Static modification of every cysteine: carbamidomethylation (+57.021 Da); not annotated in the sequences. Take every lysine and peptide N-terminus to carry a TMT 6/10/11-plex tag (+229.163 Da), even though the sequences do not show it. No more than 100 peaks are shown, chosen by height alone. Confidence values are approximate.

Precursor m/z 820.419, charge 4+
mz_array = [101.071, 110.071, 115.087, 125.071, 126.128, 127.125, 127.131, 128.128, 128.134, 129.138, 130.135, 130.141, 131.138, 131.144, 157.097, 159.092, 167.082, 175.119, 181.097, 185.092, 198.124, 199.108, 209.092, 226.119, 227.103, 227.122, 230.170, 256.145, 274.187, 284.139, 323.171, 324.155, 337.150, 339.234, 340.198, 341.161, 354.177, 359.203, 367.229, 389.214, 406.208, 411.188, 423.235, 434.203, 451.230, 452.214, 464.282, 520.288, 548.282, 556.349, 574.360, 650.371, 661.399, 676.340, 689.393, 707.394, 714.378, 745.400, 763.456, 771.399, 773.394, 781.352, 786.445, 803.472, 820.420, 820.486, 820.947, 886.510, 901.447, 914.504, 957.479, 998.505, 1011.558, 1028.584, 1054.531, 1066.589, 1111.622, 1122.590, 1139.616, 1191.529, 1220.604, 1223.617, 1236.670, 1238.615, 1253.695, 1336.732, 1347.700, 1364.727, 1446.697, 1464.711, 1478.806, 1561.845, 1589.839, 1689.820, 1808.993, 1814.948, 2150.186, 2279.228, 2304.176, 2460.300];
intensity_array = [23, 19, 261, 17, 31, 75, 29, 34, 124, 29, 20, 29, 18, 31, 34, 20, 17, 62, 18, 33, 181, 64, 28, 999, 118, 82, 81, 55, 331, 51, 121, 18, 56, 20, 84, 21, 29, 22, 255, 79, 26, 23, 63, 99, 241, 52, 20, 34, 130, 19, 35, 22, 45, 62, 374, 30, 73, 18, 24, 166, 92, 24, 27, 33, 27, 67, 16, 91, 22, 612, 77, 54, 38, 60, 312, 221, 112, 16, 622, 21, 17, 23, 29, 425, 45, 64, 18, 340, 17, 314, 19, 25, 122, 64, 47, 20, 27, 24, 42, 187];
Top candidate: HPPQPQPQPQPQPQPEPSPWGPLDDVR - 0.99
Elemental formula: C145[13C]4H221N40[15N]O43 | Intensity explained: 81% | Backbone bonds with an ion: 19 of 26 | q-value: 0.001 | Source protein: Protein MMP24OS (MMP24OS, A0A0U1RRL7) | Order not fixed by the main ion series: P3-Q4, P11-Q12, P13-Q14, P15-E16, P17-S18, P22-D24
Fragment matches: 175.119 is y(1), 274.187 is y(2), 389.214 is y(3), 714.378 is y(6), 771.399 is y(7), 957.479 is y(8), 1054.531 is y(9), 1238.615 is y(11), 1464.711 is y(13), 1689.820 is y(15), 367.229 is b(1), 464.282 is b(2), 689.393 is b(4), 786.445 is b(5), 914.504 is b(6), 1011.558 is b(7), 1139.616 is b(8), 1236.670 is b(9), 1364.727 is b(10), 1589.839 is b(12), 1814.948 is b(14), 1220.604 is y(11)-H2O, 1446.697 is y(13)-H2O, 1122.590 is b(8)-NH3, 1347.700 is b(10)-NH3, 2304.176 is b(19)-H2O, 339.234 is a(1), 661.399 is a(4), 886.510 is a(6), 1111.622 is a(8), 1336.732 is a(10), 1561.845 is a(12), 820.420 is precursor^4, 157.097 is int. PS-CO, 167.082 is int. PS-H2O, 185.092 is int. PS, 198.124 is int. PQ-CO, 199.108 is int. PE-CO, 209.092 is int. PE-H2O, 226.119 is int. PQ, 227.103 is int. PE, 256.145 is int. PW-CO, 284.139 is int. PW, 323.171 is int. PPQ, 324.155 is int. PEP, 341.161 is int. PWG, 354.177 is int. QPQ, 411.188 is int. PEPS, 451.230 is int. PQPQ, 452.214 is int. PQPE, 548.282 is int. PPQPQ, 676.340 is int. PQPQPQ, 101.071 is imm(Q), 110.071 is imm(H), 159.092 is imm(W), 230.170 is whole tag, 126.128 is reporter ion, 127.125 is reporter ion, 127.131 is reporter ion, 128.128 is reporter ion, 128.134 is reporter ion, 129.138 is reporter ion, 130.135 is reporter ion, 130.141 is reporter ion, 131.138 is reporter ion, 131.144 is reporter ion, 227.122 is int. PQ iso1

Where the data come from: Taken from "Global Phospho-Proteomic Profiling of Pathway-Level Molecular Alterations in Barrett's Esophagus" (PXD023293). The sample is from Homo sapiens. Proteins were cut into peptides with trypsin. Spectra were acquired on Q Exactive HF-X. Note that fragments of known charge are reported as if singly charged.